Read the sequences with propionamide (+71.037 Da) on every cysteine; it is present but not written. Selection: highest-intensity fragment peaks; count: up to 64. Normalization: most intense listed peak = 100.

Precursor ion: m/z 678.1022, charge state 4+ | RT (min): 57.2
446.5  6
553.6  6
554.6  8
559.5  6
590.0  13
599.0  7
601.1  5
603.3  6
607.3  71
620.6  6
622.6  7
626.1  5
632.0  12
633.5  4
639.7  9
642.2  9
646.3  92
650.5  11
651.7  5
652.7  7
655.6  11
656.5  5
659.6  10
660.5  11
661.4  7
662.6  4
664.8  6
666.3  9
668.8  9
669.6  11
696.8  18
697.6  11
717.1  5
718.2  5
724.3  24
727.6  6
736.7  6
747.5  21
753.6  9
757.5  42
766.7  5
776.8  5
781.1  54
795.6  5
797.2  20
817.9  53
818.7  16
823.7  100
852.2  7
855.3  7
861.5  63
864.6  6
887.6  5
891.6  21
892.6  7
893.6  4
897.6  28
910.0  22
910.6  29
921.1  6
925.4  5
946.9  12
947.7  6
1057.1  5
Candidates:
#1 GAIQAVHVDPESLDVAYTTIGGDKPR | confident
Mods: none
Error: +1.0 ppm
Share of listed intensity explained: 48%
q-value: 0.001
Identified fragments:
446.5  6 [?]
553.6  6 [?]
554.6  8 [?]
559.5  6 [?]
590.0  13 [y11(2+)]
599.0  7 [?]
601.1  5 [?]
603.3  6 [?]
607.3  71 [y17(3+)]
620.6  6 [?]
622.6  7 [?]
626.1  5 [?]
632.0  12 [?]
633.5  4 [?]
639.7  9 [?]
642.2  9 [?]
646.3  92 [?]
650.5  11 [b13-H2O(2+)]
651.7  5 [?]
652.7  7 [?]
655.6  11 [?]
656.5  5 [?]
659.6  10 [b13(2+)]
660.5  11 [?]
661.4  7 [?]
662.6  4 [?]
664.8  6 [?]
666.3  9 [?]
668.8  9 [?]
669.6  11 [?]
696.8  18 [y13(2+)]
697.6  11 [?]
717.1  5 [?]
718.2  5 [?]
724.3  24 [y7-H2O or y20(3+)]
727.6  6 [?]
736.7  6 [?]
747.5  21 [?]
753.6  9 [y14(2+)]
757.5  42 [y21(3+) or b15-H2O(2+)]
766.7  5 [?]
776.8  5 [?]
781.1  54 [y22(3+)]
795.6  5 [?]
797.2  20 [y15(2+)]
817.9  53 [?]
818.7  16 [?]
823.7  100 [y23(3+)]
852.2  7 [?]
855.3  7 [?]
861.5  63 [y16(2+)]
864.6  6 [?]
887.6  5 [?]
891.6  21 [b9]
892.6  7 [b9 iso1]
893.6  4 [?]
897.6  28 [?]
910.0  22 [y17(2+)]
910.6  29 [?]
921.1  6 [?]
925.4  5 [?]
946.9  12 [?]
947.7  6 [?]
1057.1  5 [?]

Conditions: Conditions of this sample: run type: fraction series; organism: Methanosaeta and Candidatus Velamenicoccus archaeovorus (enrichment culture); material: cells; medium: methanogenic medium with limonene as carbon source; extract: 10 000 S pellet (10kS cells); fraction: gel slice 02. The enzyme used for digestion was trypsin. These are CID spectra acquired on LTQ Orbitrap Velos. Fragment m/z values are accurate only to about 0.5.